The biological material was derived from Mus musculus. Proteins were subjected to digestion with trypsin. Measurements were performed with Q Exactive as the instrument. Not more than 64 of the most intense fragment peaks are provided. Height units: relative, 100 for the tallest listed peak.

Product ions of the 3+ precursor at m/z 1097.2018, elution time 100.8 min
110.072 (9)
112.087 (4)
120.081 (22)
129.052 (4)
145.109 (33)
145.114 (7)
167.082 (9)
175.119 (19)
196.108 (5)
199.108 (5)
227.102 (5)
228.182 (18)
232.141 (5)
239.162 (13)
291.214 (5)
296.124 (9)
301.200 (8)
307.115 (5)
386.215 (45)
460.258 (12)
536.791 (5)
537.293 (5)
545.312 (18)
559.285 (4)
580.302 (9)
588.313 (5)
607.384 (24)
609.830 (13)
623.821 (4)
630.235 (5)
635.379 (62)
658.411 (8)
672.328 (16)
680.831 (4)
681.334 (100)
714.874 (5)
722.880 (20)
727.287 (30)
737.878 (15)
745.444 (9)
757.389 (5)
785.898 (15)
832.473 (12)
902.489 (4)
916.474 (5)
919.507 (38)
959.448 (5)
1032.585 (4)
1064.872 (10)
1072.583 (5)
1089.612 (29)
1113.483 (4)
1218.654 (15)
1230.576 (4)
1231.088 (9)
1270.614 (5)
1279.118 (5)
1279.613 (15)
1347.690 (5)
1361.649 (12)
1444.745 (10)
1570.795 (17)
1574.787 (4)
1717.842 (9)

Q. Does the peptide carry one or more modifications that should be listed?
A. The answer is yes: an iTRAQ 4-plex tag on the N-terminus, an iTRAQ 4-plex tag on K3, phosphorylation on S15 and an iTRAQ 4-plex tag on K24.

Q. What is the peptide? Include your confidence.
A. (itraq4)-SMK(itraq4)PPGGESSDLFGS(ph)PEEGISSSK(itraq4)PNR
ID confidence: firm

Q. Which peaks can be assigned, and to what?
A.
mz,ion
681.334,b11++
635.379,b3+
386.215,y3+
919.507,y7+
145.109,cleaved tag
1089.612,y9+
607.384,a3+
120.081,immonium F
722.880,y12++
175.119,y1+
545.312,y9++
1570.795,y14-H3PO4+
672.328,b11-H2O++
785.898,y14-H3PO4++
1218.654,y10+
737.878,b12++
1279.613,y24-H3PO4++ isotope
609.830,y10++
460.258,y7++
832.473,y6+
1361.649,b11+
1444.745,y12+
1231.088,y23-H3PO4++ isotope
745.444,y5+
580.302,b9++
1717.842,y15-H3PO4+
658.411,y4+
1279.118,y24-H3PO4++
199.108,internal PE-CO
232.141,b1+
1347.690,y11+
757.389,y13-H3PO4++
1072.583,b8+
537.293,b8++ isotope
536.791,b8++
227.102,internal PE
902.489,y7-NH3+
623.821,b10++
1230.576,y23-H3PO4++
1032.585,y8+
112.087,immonium R-NH3

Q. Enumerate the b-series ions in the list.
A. b1, b3, b8, b9, b10, b11 and b12.

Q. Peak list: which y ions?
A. y1, y3, y4, y5, y6, y7, y8, y9, y10, y11 and y12.

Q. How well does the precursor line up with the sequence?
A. The deviation from the calculated m/z of 1097.1972 is +4.2 ppm.

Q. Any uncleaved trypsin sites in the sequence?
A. No missed cleavages.